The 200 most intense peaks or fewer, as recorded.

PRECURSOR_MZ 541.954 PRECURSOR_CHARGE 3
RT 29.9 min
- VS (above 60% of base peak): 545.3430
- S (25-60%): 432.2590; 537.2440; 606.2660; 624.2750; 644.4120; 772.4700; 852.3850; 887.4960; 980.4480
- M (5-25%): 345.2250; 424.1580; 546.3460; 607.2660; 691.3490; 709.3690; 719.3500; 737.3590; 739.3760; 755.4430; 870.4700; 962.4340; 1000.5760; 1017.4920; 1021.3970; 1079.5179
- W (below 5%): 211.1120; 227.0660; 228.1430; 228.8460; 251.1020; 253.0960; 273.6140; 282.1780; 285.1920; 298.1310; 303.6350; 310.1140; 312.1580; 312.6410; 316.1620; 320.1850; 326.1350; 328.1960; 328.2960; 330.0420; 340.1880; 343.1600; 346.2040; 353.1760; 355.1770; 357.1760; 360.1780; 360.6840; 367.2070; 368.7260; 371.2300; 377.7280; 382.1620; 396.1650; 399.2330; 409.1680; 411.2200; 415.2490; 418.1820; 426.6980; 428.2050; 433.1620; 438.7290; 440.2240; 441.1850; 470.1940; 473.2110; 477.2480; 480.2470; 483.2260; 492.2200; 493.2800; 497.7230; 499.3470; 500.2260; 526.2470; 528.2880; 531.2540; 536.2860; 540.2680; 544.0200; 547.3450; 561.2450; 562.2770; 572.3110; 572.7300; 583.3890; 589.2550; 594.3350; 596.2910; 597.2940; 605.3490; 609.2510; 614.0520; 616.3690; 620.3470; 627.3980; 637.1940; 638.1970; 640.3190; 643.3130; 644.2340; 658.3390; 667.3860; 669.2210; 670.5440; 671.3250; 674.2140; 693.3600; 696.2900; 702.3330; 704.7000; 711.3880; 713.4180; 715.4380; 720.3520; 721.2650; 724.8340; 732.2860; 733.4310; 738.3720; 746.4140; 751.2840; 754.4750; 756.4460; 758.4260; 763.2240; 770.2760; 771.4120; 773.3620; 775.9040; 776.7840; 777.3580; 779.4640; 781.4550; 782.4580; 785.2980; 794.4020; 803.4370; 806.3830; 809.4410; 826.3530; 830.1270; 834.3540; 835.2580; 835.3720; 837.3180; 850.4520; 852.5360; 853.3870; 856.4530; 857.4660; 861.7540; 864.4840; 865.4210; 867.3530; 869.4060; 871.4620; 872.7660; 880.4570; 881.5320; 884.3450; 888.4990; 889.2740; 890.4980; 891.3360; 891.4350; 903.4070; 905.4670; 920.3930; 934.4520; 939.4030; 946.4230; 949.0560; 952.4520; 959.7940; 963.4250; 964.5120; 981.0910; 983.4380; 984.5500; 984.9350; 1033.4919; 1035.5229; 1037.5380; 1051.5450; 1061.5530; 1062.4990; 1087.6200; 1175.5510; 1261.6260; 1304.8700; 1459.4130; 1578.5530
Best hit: HDGNLSLDQVISVAR
Assignment confidence: very high
Mods: none; Calculated mass: 1622.8376 Da; Backbone bonds with an ion: 11 of 14; Source protein: 60S ribosomal protein L12 (AM587_10011388, W2JZT4); Residues: 100-114; Protein's organism: Phytophthora nicotianae; Observed mass: 1622.840 Da; Residues the ladder does not order: H1-D2, V13-R15
What each peak is: 253.0960 [b_2]; 303.6350 [b_6-H2O(2+)]; 310.1140 [b_3]; 312.6410 [b_6(2+)]; 328.1960 [y_3-NH3]; 343.1600 [DQV internal]; 345.2250 [y_3]; 357.1760 [LDQ internal]; 360.1780 [b_7-H2O(2+)]; 371.2300 [ISVA internal]; 377.7280 [y_7-H2O(2+)]; 396.1650 [a_4]; 418.1820 [b_8-NH3(2+)]; 424.1580 [b_4]; 426.6980 [b_8(2+)]; 432.2590 [y_4]; 531.2540 [b_10-H2O(2+)]; 536.2860 [parent-NH3(3+)]; 537.2440 [b_5]; 540.2680 [b_10(2+)]; 545.3430 [y_5]; 546.3460 [y_5 13C]; 547.3450 [y_5 13C2]; 606.2660 [b_6-H2O]; 607.2660 [b_6-H2O 13C]; 624.2750 [b_6]; 640.3190 [b_12(2+)]; 644.4120 [y_6]; 709.3690 [a_7]; 719.3500 [b_7-H2O]; 720.3520 [b_7-H2O 13C]; 737.3590 [b_7]; 755.4430 [y_7-NH3]; 756.4460 [y_7-NH3 13C]; 772.4700 [y_7]; 852.3850 [b_8]; 853.3870 [b_8 13C]; 870.4700 [y_8-NH3]; 887.4960 [y_8]; 888.4990 [y_8 13C]; 952.4520 [a_9]; 962.4340 [b_9-H2O]; 963.4250 [b_9-NH3]; 980.4480 [b_9]; 1000.5760 [y_9]; 1062.4990 [b_10-NH3]; 1079.5179 [b_10]; 1087.6200 [y_10]; 1261.6260 [b_12-H2O]

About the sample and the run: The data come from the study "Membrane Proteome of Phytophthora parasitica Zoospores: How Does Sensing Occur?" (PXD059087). The sample is from Phytophthora nicotianae. Enzyme: trypsin. Which instrument? timsTOF Pro.